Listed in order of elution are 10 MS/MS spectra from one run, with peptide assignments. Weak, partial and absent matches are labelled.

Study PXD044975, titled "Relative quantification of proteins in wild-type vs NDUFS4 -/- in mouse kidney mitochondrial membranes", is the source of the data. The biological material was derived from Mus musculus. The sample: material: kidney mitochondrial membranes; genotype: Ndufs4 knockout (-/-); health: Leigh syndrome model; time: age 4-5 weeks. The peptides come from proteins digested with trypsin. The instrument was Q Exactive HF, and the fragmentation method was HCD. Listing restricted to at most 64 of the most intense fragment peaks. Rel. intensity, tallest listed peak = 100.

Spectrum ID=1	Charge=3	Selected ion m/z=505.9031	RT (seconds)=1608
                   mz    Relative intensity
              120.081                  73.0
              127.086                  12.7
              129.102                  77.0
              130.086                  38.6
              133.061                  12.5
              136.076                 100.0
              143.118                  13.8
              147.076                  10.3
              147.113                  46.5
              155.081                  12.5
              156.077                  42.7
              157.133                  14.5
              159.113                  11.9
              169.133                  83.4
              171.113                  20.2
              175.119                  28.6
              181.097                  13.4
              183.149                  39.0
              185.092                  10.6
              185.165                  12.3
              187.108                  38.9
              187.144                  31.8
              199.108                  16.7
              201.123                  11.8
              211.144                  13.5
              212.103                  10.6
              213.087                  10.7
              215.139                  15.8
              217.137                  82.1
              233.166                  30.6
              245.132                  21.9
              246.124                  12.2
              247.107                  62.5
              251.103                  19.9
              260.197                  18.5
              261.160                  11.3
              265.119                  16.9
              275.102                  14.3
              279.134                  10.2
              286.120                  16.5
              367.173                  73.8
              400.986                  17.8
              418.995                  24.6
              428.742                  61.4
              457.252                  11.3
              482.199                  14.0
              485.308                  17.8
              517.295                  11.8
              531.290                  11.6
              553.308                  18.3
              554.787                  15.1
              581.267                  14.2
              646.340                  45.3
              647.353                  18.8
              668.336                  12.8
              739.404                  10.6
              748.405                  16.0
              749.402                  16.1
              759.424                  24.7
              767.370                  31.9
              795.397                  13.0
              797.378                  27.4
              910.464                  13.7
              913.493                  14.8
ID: EYDPTIEDSYRK
Conf.: 95%
Calculated mass: 1514.6889 Da
Precursor error: -0.9 ppm
Measured neutral mass: 1514.687 Da
Cleavage: one end was not made by the enzyme
Order not shown by the fragments: E1-D3, P4-T5, S9-R11
Fragment annotation:
imm Y: 136.076
y1-18: 129.102
y1: 147.113
y1-17: 130.086
y6: 797.378
y4: 553.308
a2: 265.119
y9^2+: 554.787
b2-18: 275.102
y7: 910.464
y5: 668.336

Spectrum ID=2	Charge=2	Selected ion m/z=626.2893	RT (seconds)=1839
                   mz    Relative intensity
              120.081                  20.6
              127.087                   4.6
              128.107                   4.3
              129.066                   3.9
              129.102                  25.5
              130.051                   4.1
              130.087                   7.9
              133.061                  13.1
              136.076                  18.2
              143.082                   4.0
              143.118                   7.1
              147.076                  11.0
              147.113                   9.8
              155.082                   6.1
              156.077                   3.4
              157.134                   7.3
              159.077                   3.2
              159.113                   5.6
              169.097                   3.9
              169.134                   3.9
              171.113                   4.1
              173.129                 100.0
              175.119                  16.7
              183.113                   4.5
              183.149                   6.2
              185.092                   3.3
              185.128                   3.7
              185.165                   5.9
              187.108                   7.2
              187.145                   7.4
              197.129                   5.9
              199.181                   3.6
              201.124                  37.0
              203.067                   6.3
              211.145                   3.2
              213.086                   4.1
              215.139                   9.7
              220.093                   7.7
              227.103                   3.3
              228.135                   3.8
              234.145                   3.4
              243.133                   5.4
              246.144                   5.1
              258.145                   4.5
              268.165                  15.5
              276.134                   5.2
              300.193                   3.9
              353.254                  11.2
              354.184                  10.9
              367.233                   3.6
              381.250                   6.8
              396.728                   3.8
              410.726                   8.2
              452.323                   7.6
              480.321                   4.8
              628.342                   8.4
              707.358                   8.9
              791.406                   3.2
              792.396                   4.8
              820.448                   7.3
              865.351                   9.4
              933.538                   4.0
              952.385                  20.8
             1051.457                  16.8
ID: AAMDAGLESMQK
Conf.: 55%
Not ruled out: anything else (confidence 45%)
Measured neutral mass: 1250.564 Da
Fragment annotation:
y1-18: 129.102
y1: 147.113
y1-17: 130.087
y7: 792.396
y2-17: 258.145
b2: 143.082

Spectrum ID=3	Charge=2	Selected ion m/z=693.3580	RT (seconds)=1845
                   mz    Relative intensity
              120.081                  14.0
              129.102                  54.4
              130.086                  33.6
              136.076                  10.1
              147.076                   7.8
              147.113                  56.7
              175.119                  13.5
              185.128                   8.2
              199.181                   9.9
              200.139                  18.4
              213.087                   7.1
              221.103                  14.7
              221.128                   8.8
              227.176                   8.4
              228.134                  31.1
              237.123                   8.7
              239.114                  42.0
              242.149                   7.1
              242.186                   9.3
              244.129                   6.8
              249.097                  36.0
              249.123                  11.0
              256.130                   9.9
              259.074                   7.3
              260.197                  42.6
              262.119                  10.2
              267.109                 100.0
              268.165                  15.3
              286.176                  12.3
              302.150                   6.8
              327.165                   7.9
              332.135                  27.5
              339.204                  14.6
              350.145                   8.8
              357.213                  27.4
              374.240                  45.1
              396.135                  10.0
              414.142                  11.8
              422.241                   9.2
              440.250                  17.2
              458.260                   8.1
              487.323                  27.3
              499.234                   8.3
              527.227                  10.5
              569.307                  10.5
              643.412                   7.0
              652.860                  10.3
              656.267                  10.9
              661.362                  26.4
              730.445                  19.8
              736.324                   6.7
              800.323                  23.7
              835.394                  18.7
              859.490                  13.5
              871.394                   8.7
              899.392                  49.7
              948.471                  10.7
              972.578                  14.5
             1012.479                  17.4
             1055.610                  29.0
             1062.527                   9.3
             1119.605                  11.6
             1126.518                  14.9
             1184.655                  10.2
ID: HEM[+15.9949]IESGVINLK
Conf.: 99%
Calculated mass: 1384.7021 Da
Precursor error: -0.4 ppm
Measured neutral mass: 1384.701 Da
Cleavage: one end was not made by the enzyme
Order not shown by the fragments: H1-E2
Fragment annotation:
b2: 267.109
y1: 147.113
y1-18: 129.102
b8: 899.392
y3: 374.240
y2: 260.197
a2: 239.114
b2-18: 249.097
y1-17: 130.086
int. IN: 228.134
y10-64: 1055.610
y3-17: 357.213
y4: 487.323
p-64^2+: 661.362
b7: 800.323
y7: 730.445
b8-64: 835.394
int. IN-28: 200.139
b9: 1012.479
b10: 1126.518
y9: 972.578
y8: 859.490
b3: 414.142
y10: 1119.605
b5: 656.267
b4: 527.227
y11-64: 1184.655
b3-18: 396.135
b10-64: 1062.527
y2-18: 242.186
b3-64: 350.145
a8: 871.394
a4: 499.234
y6: 643.412
int. SGV: 244.129
b7-64: 736.324

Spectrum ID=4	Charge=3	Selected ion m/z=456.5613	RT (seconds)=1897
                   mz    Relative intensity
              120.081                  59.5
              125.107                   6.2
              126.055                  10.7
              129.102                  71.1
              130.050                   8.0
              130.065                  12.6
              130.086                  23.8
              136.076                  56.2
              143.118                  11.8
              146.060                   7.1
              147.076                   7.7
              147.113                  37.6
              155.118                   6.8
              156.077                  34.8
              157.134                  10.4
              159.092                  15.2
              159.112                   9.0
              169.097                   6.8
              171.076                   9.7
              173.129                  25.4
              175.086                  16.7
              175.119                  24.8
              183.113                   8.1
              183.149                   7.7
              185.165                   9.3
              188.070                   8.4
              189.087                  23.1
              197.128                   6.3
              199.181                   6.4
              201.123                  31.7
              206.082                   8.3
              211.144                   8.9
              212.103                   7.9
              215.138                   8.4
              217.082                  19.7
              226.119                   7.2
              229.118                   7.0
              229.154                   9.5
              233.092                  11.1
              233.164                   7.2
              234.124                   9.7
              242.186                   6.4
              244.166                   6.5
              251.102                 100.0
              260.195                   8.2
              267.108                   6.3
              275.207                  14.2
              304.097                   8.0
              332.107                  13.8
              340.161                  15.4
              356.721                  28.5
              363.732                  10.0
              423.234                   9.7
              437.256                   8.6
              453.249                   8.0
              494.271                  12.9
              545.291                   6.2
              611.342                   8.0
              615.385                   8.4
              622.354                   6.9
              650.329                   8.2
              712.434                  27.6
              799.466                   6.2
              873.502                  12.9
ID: DYSEDLQEIKK
Conf.: 70%
Not ruled out: anything else (confidence 30%)
Measured neutral mass: 1366.662 Da
Fragment annotation:
a2: 251.102
y1-18: 129.102
imm Y: 136.076
y1: 147.113
y1-17: 130.086
y2: 275.207
int. SED: 332.107
y7: 873.502
y7^2+: 437.256
y9^2+: 545.291

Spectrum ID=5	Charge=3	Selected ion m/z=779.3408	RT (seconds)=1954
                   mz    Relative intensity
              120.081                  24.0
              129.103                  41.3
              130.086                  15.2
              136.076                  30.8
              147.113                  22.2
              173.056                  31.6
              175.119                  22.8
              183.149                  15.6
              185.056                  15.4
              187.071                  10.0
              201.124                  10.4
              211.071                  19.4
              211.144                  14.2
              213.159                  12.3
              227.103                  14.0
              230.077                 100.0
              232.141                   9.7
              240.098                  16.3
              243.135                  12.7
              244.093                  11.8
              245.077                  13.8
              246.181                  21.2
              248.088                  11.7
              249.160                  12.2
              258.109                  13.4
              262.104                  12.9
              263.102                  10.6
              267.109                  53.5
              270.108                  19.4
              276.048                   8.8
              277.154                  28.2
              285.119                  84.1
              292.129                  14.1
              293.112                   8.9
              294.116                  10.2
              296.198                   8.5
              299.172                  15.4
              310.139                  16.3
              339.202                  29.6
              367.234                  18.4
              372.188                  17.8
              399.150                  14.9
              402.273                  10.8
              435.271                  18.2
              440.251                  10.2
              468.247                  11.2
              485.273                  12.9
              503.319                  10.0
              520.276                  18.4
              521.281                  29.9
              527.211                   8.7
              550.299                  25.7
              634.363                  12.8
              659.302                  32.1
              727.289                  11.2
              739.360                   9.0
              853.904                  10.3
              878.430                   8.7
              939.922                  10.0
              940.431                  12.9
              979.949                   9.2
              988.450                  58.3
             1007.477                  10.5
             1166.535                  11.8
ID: GDGMPGDEQAENKEEDMTGVVK
Conf.: 99%
Calculated mass: 2334.9944 Da
Precursor error: +2.6 ppm
Measured neutral mass: 2335.001 Da
Cleavage: one end was not made by the enzyme
Order not shown by the fragments: G1-D2, G6-D7, E8-K13, E15-D16, G19-V20
Fragment annotation:
b3: 230.077
y18^2+: 988.450
y1-18: 129.103
b2: 173.056
y1: 147.113
y2: 246.181
int. PGD: 270.108
int. ENK: 372.188
y1-17: 130.086
int. PGDE: 399.150
y17^2+ isotope: 940.431
y6: 634.363
y4: 402.273
y9: 1007.477
y15^2+: 853.904
y5: 503.319
y17^2+: 939.922
int. PGDEQ: 527.211
y8: 878.430

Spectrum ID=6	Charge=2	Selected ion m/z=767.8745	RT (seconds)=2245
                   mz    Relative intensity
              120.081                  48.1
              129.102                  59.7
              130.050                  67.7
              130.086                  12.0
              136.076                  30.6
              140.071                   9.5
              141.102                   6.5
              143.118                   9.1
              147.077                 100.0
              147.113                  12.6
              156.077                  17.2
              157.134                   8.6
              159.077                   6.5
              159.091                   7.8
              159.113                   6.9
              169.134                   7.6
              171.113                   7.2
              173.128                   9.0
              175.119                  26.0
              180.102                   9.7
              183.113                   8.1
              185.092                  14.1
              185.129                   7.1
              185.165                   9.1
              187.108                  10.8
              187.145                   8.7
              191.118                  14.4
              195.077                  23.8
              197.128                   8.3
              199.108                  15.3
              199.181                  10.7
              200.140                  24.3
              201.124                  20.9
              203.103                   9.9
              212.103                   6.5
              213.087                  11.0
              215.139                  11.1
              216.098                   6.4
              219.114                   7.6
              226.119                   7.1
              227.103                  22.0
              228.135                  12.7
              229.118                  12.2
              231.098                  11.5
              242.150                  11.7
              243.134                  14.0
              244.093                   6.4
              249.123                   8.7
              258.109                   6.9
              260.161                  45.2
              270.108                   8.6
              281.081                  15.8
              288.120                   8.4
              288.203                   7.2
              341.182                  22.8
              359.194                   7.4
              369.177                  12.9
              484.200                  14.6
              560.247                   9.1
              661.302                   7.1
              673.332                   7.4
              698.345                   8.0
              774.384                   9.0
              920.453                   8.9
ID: ETGVDLTKDNMALQ
Conf.: 80%
Not ruled out: anything else (confidence 20%)
Measured neutral mass: 1533.734 Da
Fragment annotation:
y1: 147.077
y1-17: 130.050
y2: 260.161
b5-18: 484.200
y2-17: 243.134
b4-18: 369.177
y2-18: 242.150
b2: 231.098
b2-18: 213.087
a2: 203.103
y8: 920.453
b3-18: 270.108
b3: 288.120

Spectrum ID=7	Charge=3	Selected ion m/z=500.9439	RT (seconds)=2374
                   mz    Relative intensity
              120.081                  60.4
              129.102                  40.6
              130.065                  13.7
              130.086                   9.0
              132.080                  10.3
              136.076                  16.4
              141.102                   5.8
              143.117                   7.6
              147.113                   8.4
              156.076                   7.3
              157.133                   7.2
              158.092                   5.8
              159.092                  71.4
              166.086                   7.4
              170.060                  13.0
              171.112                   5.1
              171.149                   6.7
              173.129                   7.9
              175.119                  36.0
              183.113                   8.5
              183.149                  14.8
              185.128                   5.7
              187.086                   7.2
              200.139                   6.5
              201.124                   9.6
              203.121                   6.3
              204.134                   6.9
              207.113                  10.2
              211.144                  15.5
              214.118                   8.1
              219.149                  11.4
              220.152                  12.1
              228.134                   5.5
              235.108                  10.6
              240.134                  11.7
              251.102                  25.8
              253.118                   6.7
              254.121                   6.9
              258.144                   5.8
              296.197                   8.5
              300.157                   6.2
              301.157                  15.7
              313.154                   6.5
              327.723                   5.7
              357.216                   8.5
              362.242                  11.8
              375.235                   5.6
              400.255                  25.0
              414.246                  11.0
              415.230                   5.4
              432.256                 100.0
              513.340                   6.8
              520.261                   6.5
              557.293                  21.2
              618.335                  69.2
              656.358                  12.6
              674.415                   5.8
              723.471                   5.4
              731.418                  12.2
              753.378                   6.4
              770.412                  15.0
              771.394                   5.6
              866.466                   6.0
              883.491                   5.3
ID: KEVAEVNLWGTVR
Conf.: 99%
Calculated mass: 1499.8096 Da
Precursor error: +0.2 ppm
Measured neutral mass: 1499.810 Da
Cleavage: one end was not made by the enzyme
Order not shown by the fragments: K1-E2, A4-E5, T11-V12
Fragment annotation:
y4: 432.256
imm W: 159.092
y5: 618.335
y1: 175.119
b5: 557.293
y5-17^2+: 301.157
b6: 656.358
y6: 731.418
b2-18: 240.134
y4-18: 414.246
int. TV: 201.124
int. TV-18: 183.113
b3: 357.216
int. VN: 214.118
int. TV-28: 173.129
int. VA-28: 143.117
int. NL-28: 200.139
b7-17: 753.378
int. EVA: 300.157
b8-17: 866.466
b2: 258.144
y1-17: 158.092
y3: 375.235
int. NL: 228.134
y4-17: 415.230
b8: 883.491
int. VA: 171.112

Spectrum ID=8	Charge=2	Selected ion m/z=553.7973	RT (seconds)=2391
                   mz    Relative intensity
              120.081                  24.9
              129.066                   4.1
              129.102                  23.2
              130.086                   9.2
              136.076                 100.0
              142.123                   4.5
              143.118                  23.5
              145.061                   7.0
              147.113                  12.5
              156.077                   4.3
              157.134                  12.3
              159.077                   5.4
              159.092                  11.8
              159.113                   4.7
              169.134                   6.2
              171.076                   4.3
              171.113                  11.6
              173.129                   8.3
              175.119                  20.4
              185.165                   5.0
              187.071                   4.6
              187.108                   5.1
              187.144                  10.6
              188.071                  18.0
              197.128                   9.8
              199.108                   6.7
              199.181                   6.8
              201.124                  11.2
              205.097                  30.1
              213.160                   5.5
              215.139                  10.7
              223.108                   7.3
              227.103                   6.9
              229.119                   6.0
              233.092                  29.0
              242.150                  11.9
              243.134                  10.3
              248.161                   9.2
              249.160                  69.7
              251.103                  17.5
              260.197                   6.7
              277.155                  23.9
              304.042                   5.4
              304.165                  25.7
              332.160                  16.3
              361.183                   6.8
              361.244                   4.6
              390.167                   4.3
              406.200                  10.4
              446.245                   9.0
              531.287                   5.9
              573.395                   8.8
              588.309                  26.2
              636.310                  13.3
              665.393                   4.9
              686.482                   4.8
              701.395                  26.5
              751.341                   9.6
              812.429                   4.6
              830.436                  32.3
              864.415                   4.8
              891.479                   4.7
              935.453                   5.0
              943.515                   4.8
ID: YLELGGLGER
Conf.: 50%
Not ruled out: YIELGGLGER (confidence 50%)
Leucine and isoleucine cannot be told apart here.
Measured neutral mass: 1105.580 Da
Fragment annotation, assuming the first:
imm Y: 136.076
a2: 249.160
y8: 830.436
y7: 701.395
y6: 588.309
y2: 304.165
b2: 277.155
int. LG-28: 143.118
y1: 175.119
int. LG: 171.113
int. LE-28: 215.139
b3: 406.200
int. LE: 243.134
y3: 361.183
y5: 531.287
int. GE-28: 159.077
y9: 943.515
y8-18: 812.429
int. GE: 187.071

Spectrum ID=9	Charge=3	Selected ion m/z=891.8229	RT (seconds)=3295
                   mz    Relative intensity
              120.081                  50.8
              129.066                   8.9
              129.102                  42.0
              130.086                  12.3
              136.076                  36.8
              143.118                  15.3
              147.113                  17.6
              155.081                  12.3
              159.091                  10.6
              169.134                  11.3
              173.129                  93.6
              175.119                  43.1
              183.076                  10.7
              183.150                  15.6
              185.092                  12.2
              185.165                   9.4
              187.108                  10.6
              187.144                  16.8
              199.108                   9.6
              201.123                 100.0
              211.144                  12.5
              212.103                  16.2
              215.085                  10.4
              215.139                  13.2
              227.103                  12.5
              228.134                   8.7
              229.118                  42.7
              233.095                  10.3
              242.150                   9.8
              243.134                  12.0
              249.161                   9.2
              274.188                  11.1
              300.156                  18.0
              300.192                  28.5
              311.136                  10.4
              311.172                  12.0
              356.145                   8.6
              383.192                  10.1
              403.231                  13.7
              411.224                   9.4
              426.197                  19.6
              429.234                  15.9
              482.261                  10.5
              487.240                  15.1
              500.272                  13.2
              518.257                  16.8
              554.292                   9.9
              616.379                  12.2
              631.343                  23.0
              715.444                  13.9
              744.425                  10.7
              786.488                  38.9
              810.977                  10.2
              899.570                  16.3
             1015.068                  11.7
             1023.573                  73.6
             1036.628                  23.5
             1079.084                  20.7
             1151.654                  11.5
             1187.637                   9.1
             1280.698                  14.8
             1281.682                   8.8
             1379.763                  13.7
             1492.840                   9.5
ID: SLVEAQPNVDKLVEDHLAVQSLIR
Conf.: 99%
Calculated mass: 2672.4497 Da
Precursor error: -1.1 ppm
Measured neutral mass: 2672.447 Da
Cleavage: one end was not made by the enzyme
Order not shown by the fragments: S1-L2, P7-D10, Q20-I23
Fragment annotation:
b2: 201.123
a2: 173.129
y18^2+: 1023.573
y1: 175.119
int. VE: 229.118
y7: 786.488
b3: 300.192
y9: 1036.628
y19-17^2+: 1079.084
int. EAQP: 426.197
int. VEA: 300.156
y8: 899.570
int. PN: 212.103
b4: 429.234
y11: 1280.698
y6: 715.444
y12: 1379.763
b5: 500.272
y5: 616.379
int. PNV: 311.172
y18-17^2+: 1015.068
y10: 1151.654
b5-18: 482.261
y14^2+: 810.977
int. PNVDK: 554.292
y13: 1492.840
b4-18: 411.224
y21^2+: 1187.637
int. VQ: 228.134

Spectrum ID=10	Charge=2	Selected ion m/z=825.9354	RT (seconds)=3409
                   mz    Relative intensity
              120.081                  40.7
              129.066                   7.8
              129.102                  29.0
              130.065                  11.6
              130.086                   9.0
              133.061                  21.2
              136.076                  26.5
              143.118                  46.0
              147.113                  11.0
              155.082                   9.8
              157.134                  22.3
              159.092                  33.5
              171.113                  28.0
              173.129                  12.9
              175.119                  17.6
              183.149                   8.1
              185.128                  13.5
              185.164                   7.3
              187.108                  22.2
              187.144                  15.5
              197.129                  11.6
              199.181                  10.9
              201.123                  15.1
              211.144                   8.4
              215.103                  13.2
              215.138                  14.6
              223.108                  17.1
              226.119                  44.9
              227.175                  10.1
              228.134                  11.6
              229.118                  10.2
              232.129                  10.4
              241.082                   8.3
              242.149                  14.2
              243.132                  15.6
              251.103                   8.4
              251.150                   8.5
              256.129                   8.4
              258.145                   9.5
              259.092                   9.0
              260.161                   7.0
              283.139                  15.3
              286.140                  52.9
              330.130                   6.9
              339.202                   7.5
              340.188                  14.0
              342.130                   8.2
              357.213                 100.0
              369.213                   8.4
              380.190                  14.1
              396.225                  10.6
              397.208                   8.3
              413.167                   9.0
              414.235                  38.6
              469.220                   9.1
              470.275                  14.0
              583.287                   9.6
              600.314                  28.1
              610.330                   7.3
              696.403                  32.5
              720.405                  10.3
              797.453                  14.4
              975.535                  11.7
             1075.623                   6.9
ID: GLDVDSLVIEHIQVN
Conf.: 35%
Not ruled out: anything else (confidence 65%)
Measured neutral mass: 1649.856 Da
Fragment annotation:
b3: 286.140
a2: 143.118
b2: 171.113
y1: 133.061
y2-17: 215.103
y2: 232.129
a3: 258.145
y5: 610.330